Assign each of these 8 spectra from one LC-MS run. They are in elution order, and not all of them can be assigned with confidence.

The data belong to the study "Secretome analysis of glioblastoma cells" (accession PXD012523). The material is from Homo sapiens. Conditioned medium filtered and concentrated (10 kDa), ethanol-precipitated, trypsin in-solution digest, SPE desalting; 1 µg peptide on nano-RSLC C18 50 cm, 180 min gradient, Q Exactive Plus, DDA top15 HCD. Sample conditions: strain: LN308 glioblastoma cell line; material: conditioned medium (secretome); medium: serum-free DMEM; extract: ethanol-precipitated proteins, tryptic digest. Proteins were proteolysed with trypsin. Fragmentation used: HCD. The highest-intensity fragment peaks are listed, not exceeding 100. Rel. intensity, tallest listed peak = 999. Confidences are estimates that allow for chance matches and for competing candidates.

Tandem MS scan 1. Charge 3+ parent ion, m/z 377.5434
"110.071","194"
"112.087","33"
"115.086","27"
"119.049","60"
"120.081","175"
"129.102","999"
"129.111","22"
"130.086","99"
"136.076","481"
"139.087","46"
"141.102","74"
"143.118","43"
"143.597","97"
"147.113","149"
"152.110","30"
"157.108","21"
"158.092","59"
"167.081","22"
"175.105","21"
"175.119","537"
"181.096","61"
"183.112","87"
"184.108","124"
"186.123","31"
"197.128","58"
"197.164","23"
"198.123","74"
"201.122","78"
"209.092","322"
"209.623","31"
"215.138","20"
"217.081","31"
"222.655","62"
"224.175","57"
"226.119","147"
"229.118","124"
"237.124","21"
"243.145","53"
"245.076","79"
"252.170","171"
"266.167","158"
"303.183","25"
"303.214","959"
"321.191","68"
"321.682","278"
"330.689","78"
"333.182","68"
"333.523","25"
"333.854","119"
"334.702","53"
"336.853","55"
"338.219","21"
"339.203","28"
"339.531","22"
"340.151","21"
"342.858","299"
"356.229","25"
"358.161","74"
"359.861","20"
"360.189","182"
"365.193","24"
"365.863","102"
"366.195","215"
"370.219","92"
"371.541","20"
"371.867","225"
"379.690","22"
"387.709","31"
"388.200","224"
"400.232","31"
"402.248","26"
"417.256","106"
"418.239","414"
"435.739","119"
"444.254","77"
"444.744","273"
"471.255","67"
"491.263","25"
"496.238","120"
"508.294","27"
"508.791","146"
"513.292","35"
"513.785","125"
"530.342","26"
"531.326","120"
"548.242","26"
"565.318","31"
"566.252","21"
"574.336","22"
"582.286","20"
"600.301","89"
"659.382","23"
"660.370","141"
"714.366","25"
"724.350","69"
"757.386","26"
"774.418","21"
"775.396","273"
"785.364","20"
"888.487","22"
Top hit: NKLDELN(+0.98)KR (prob. 0.99)
Elemental formula: C47H83N15O17
Calculated mass: 1129.6091 Da
Precursor error: -0.7 ppm
Organism: Homo sapiens
Fragment assignments: imm. R-NH3 (112.087) | y2-NH3++ (143.597) | y2++ (152.110) | y1-H2O (157.108) | y1-NH3 (158.092) | y1 (175.119) | int(LD-CO) (201.122) | y3++ (209.623) | int(DE-CO) (217.081) | b2-NH3 (226.119) | int(LD) (229.118) | b2 (243.145) | int(DE) (245.076) | y4++ (266.167) | y2 (303.214) | y5-H2O++ (321.682) | y5++ (330.689) | b3-H2O (338.219) | b3-NH3 (339.203) | y8+++ (339.531) | int(LDE-H2O) (340.151) | b3 (356.229) | int(LDE) (358.161) | parent-H2O+++ (371.541) | parent-NH3+++ (371.867) | y6-NH3++ (379.690) | y6++ (388.200) | y3-H2O (400.232) | y3 (418.239) | y7-H2O++ (435.739) | y7++ (444.744) | b4 (471.255) | y8++ (508.791) | y4 (531.326) | b5-H2O (582.286) | b5 (600.301) | y5 (660.370) | y6-H2O (757.386) | y6 (775.396) | y7 (888.487)

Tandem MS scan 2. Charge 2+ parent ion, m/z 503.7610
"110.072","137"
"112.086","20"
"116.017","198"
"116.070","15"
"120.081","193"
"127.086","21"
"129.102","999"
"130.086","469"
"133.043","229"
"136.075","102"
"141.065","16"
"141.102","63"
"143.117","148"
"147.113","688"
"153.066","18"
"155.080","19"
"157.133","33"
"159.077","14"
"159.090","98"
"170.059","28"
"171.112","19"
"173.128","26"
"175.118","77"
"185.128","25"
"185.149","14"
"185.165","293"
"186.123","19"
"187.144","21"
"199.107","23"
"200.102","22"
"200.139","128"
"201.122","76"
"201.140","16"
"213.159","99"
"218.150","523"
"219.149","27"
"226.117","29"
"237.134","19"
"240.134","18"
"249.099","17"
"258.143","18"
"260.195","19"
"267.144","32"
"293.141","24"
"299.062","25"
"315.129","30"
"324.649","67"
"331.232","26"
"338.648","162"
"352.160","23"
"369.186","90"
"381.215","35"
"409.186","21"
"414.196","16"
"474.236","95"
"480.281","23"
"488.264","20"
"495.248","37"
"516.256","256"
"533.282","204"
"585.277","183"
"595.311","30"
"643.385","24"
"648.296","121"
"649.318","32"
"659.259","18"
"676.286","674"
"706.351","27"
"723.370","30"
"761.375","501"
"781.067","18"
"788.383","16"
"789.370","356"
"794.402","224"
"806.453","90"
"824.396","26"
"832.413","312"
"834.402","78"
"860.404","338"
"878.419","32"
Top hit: (+26.02)-RGEFC(+57.02)IAK (prob. 0.85); something unlisted (prob. 0.15)
Calculated mass: 1005.5066 Da
Precursor error: +0.9 ppm
Organism: Homo sapiens
Fragment assignments: imm. R-NH3 (112.086) | imm. F (120.081) | y1-H2O (129.102) | y1-NH3 (130.086) | imm. C(cam) (133.043) | y1 (147.113) | int(IA-CO) (157.133) | int(IA) (185.128) | y2-H2O (200.139) | y2-NH3 (201.122) | y2 (218.150) | y3 (331.232) | b5++ (338.648) | b3-NH3 (352.160) | b3 (369.186) | y4-NH3 (474.236) | a4 (488.264) | parent-NH3++ (495.248) | b4 (516.256) | a5 (648.296) | b5-NH3 (659.259) | b5 (676.286) | a6 (761.375) | b6 (789.370) | y7 (824.396) | a7 (832.413) | b7 (860.404)

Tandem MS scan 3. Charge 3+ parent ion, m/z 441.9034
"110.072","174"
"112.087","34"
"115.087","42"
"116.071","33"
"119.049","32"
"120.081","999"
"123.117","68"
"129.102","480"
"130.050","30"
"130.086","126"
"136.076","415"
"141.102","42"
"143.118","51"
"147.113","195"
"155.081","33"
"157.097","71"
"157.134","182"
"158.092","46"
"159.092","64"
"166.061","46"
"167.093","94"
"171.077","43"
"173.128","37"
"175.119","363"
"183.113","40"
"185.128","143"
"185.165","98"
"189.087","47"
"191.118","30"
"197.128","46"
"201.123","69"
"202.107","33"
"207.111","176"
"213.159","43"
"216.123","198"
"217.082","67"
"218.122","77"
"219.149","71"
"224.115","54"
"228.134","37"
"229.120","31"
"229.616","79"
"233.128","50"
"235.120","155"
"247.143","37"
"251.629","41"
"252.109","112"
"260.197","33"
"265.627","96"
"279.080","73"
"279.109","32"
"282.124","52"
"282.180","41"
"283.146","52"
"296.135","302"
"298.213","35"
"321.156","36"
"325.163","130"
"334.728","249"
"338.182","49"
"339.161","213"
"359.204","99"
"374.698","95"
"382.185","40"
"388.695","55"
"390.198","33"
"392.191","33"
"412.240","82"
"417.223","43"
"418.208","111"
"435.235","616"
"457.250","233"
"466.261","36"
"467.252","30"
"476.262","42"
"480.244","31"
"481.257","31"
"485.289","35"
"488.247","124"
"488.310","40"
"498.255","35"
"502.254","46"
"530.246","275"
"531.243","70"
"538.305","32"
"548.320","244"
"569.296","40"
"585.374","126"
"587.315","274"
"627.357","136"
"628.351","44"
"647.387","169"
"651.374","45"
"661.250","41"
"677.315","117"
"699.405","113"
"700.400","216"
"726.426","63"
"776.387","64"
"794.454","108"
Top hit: TH(+57.02)PHFVIPYR (prob. 0.40); (+57.02)-THPHFVIPYR (prob. 0.30); something unlisted (prob. 0.30)
The doubt is over which residue is modified.
Fragment assignments (best match): imm. H (110.072) | imm. R-NH3 (112.087) | imm. F (120.081) | imm. Y (136.076) | y1-NH3 (158.092) | y1 (175.119) | int(VI-CO) (185.165) | int(VI) (213.159) | y3++ (218.122) | int(FV-CO) (219.149) | int(PH) (235.120) | int(FV) (247.143) | b4++ (265.627) | b2 (296.135) | y2-NH3 (321.156) | y2 (338.182) | b5++ (339.161) | int(PHF) (382.185) | b6++ (388.695) | y3-H2O (417.223) | y3-NH3 (418.208) | y3 (435.235) | y7++ (466.261) | int(PHFV) (481.257) | a4 (502.254) | b4 (530.246) | y4 (548.320) | y5 (647.387) | b5 (677.315) | b6 (776.387) | y6 (794.454)

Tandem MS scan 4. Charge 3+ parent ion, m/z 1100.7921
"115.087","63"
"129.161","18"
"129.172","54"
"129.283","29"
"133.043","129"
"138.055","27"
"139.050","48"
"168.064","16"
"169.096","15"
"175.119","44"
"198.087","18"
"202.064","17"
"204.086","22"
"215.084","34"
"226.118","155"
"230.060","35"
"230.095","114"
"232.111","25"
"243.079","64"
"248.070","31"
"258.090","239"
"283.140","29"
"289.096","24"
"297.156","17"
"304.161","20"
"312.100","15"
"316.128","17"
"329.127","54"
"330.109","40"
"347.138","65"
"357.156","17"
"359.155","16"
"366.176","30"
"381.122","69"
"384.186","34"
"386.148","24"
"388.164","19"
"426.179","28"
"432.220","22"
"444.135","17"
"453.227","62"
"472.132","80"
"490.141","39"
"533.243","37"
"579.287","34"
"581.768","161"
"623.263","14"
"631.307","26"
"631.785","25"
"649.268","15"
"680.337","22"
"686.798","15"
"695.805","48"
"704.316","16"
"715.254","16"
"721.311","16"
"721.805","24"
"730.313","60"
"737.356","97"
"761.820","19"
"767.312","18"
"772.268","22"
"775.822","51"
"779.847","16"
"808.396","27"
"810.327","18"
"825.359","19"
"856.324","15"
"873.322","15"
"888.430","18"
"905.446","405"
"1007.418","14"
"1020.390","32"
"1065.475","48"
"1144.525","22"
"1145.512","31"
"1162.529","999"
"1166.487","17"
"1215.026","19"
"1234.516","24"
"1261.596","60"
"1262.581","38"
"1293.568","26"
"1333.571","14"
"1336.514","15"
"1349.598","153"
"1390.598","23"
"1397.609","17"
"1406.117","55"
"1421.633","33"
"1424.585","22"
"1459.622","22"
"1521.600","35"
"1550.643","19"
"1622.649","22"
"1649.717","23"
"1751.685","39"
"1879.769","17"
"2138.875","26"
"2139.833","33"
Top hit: C(+39.99)VSC(+57.02)PQGTYYHGQTEQC(+57.02)VPC(+57.02)PAGTFQER (prob. 0.75); something unlisted (prob. 0.25)
Fragment assignments: imm. C(cam) (133.043) | int(PA) (169.096) | y1 (175.119) | a2 (215.084) | int(PQ) (226.118) | int(SC(+57.02)-H2O) (230.060) | int(C(+57.02)P-CO) (230.095) | b2 (243.079) | int(SC(+57.02)) (248.070) | int(C(+57.02)P) (258.090) | int(PQG) (283.140) | int(QC(+57.02)) (289.096) | y2 (304.161) | b3-H2O (312.100) | int(C(+57.02)PA) (329.127) | b3 (330.109) | int(VSC(+57.02)) (347.138) | int(C(+57.02)VP) (357.156) | int(QTE) (359.155) | int(PQGT) (384.186) | int(C(+57.02)PQ) (386.148) | int(QC(+57.02)V) (388.164) | int(PC(+57.02)PA) (426.179) | y3 (432.220) | y8++ (453.227) | b4-H2O (472.132) | b4 (490.141) | y9++ (533.243) | y4 (579.287) | y10++ (581.768) | y11++ (631.307) | y5 (680.337) | b6 (715.254) | y6 (737.356) | b7 (772.268) | y7 (808.396) | b8 (873.322) | y8-NH3 (888.430) | y8 (905.446) | b17++ (1020.390) | y9 (1065.475) | y10-H2O (1144.525) | y10-NH3 (1145.512) | y10 (1162.529) | y11 (1261.596) | y22++ (1293.568) | b11 (1336.514) | y24-NH3++ (1397.609) | y24++ (1406.117) | y12 (1421.633) | b13 (1521.600) | b14 (1622.649) | b15 (1751.685)

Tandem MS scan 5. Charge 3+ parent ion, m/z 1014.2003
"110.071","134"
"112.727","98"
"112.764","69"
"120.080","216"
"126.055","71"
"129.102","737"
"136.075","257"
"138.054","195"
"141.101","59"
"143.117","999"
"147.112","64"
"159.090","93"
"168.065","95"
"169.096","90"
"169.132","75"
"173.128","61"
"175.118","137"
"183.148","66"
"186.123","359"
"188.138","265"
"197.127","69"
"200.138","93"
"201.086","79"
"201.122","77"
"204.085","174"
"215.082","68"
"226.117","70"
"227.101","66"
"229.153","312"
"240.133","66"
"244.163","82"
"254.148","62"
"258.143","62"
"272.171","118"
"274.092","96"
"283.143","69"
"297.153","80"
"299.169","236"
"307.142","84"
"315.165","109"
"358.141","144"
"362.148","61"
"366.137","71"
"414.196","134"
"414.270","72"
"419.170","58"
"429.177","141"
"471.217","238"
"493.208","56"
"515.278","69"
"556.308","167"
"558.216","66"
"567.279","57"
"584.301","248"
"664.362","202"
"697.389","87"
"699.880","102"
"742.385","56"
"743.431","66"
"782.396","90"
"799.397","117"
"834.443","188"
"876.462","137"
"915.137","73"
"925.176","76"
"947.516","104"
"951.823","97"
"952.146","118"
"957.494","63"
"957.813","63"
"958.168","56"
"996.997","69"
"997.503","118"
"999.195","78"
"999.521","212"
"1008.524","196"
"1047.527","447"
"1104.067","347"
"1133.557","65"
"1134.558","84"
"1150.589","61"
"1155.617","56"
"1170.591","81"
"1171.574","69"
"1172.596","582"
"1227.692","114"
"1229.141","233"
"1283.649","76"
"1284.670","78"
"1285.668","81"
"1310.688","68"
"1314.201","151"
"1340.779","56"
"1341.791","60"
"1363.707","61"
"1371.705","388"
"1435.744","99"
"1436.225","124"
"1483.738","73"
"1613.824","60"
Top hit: (+57.02)-LQDGLLHITTC(+57.02)SFVAPWNSLSLAQRR (prob. 0.40); something unlisted (prob. 0.60)
Fragment assignments: imm. H (110.071) | imm. F (120.080) | int(AP-CO) (141.101) | a1 (143.117) | imm. W (159.090) | int(AP) (169.096) | int(SL-CO) (173.128) | y1 (175.118) | int(SL) (201.122) | int(NSL-H2O) (297.153) | b2 (299.169) | int(NSL) (315.165) | b3 (414.196) | b4 (471.217) | a5 (556.308) | b5-NH3 (567.279) | b5 (584.301) | y11++ (664.362) | b6 (697.389) | y12++ (699.880) | b7 (834.443) | y23+++ (876.462) | y25+++ (957.494) | y17++ (996.997) | y17++ M+1 (997.503) | parent-NH3+++ (1008.524) | y18++ (1047.527) | y19++ (1104.067) | y20++ (1172.596) | y21++ (1229.141) | y11-NH3 (1310.688) | y23++ (1314.201) | y24++ (1371.705) | y25++ (1435.744)

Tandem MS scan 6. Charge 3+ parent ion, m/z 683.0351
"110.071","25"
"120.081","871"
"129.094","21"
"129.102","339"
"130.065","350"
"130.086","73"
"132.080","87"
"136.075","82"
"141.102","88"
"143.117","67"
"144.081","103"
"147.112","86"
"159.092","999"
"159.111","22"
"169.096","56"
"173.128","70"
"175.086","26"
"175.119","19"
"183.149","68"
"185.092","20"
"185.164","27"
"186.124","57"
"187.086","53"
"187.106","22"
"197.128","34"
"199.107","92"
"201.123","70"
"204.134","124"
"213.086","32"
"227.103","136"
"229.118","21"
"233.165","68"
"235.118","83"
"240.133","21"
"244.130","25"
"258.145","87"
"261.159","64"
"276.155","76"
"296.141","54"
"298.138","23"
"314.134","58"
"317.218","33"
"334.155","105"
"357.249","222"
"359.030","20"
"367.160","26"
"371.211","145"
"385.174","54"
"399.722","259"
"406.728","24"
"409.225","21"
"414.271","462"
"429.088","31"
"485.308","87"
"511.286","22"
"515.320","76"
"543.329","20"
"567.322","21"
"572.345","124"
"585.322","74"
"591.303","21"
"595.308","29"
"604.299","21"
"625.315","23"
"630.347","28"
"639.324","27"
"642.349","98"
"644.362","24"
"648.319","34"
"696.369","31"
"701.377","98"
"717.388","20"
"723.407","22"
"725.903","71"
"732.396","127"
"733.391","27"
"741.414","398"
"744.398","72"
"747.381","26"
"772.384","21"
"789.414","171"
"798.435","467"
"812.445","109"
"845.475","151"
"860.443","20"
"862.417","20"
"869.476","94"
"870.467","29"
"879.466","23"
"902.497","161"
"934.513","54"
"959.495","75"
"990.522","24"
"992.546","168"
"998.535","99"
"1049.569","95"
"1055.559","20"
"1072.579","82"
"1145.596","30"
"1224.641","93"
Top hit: no reliable match

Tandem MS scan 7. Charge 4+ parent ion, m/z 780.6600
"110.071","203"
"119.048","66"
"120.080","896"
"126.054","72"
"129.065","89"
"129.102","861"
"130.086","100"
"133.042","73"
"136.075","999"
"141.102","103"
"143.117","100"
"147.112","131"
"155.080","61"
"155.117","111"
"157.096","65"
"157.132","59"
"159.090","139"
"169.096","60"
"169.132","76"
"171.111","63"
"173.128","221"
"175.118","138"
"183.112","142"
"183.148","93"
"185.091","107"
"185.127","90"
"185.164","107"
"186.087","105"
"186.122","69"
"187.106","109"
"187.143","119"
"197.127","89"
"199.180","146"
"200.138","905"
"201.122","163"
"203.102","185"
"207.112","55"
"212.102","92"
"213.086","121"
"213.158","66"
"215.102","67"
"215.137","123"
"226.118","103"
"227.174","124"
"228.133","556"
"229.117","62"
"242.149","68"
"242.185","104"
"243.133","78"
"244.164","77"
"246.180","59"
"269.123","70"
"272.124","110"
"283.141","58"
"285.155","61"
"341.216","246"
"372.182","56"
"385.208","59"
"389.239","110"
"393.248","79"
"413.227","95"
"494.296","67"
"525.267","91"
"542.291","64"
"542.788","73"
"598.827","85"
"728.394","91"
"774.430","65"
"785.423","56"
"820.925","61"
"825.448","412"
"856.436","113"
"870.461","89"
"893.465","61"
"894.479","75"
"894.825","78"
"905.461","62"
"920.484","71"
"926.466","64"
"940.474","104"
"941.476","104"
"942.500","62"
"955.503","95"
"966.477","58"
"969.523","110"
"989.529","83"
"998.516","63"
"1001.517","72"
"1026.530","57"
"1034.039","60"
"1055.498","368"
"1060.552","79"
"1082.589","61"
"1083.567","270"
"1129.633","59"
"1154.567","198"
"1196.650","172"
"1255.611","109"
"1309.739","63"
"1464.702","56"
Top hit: NIILEEGK(+57.02)EILVGDVGQTVDDPYATFVK (prob. 0.35); NIILEE(+57.02)GKEILVGDVGQTVDDPYATFVK (prob. 0.15); NIILE(+57.02)EGKEILVGDVGQTVDDPYATFVK (prob. 0.15); NIILEEGKE(+57.02)ILVGDVGQTVDDPYATFVK (prob. 0.10); something unlisted (prob. 0.25)
The doubt is over which residue is modified.
Fragment assignments (best match): imm. F (120.080) | y1-H2O (129.102) | y1-NH3 (130.086) | imm. Y (136.075) | y1 (147.112) | int(VG) (157.096) | int(TV-CO) (173.128) | int(TV-H2O) (183.112) | int(DP-CO) (185.091) | int(LV-CO) (185.164) | int(GQ) (186.087) | int(DV-CO) (187.106) | y3++ (197.127) | int(II-CO) (199.180) | a2 (200.138) | int(TV) (201.122) | int(DP) (213.086) | int(LV) (213.158) | int(DV) (215.102) | int(LE-CO) (215.137) | int(II) (227.174) | b2 (228.133) | int(LE) (243.133) | y2 (246.180) | int(VGD) (272.124) | int(VGQ) (285.155) | b3 (341.216) | int(LVGD) (385.208) | y3 (393.248) | y7++ (413.227) | y4 (494.296) | b9++ (542.291) | b9++ M+1 (542.788) | b10++ (598.827) | y6 (728.394) | y7 (825.448) | y8 (940.474) | y8 M+1 (941.476) | y9 (1055.498) | b9 (1083.567) | y10 (1154.567) | b10 (1196.650) | y11 (1255.611) | b11 (1309.739)

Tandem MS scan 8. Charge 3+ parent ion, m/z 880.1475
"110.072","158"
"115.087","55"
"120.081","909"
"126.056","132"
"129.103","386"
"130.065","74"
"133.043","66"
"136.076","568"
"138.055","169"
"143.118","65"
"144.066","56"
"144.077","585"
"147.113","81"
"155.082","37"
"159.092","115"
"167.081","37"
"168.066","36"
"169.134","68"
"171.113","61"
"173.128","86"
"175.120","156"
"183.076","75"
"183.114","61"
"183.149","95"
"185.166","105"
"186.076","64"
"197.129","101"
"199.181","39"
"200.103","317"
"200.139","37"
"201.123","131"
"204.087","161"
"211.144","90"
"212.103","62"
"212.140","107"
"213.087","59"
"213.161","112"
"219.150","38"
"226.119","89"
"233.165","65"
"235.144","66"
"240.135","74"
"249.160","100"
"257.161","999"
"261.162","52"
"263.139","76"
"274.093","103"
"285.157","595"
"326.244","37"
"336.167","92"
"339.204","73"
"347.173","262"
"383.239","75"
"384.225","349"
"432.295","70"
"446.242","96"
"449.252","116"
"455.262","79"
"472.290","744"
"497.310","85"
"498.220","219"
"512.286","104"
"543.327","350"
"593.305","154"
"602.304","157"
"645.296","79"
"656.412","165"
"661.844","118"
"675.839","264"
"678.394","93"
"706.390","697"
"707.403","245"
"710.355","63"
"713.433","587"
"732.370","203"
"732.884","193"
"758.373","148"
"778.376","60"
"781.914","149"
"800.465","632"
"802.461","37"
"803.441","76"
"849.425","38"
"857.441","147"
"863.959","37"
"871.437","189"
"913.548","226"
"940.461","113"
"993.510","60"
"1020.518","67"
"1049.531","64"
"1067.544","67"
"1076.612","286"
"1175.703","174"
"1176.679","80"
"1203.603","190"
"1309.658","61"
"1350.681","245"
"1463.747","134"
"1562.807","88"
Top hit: (+26.02)-TAHISGLPPSTDFIVYLSGLAPSIR (prob. 0.25); something unlisted (prob. 0.75)
Fragment assignments: imm. H (110.072) | imm. F (120.081) | imm. Y (136.076) | a2 (171.113) | int(IS-CO) (173.128) | y1 (175.120) | int(IS-H2O) (183.114) | int(LP-CO) (183.149) | int(IV-CO) (185.166) | int(IS) (201.123) | int(LP) (211.144) | int(IV) (213.161) | int(FI-CO) (233.165) | int(VY-CO) (235.144) | int(FI) (261.162) | int(VY) (263.139) | b3 (336.167) | int(GLAP) (339.204) | b4 (449.252) | y4-NH3 (455.262) | y4 (472.290) | int(PPSTD) (498.220) | y5 (543.327) | b6 (593.305) | b12++ (602.304) | y6 (656.412) | b13++ (675.839) | a7 (678.394) | b7 (706.390) | y7 (713.433) | b15++ (781.914) | y8 (800.465) | b8 (803.441) | y9 (913.548) | y10 (1076.612) | b12 (1203.603) | b13 (1350.681) | b14 (1463.747) | b15 (1562.807)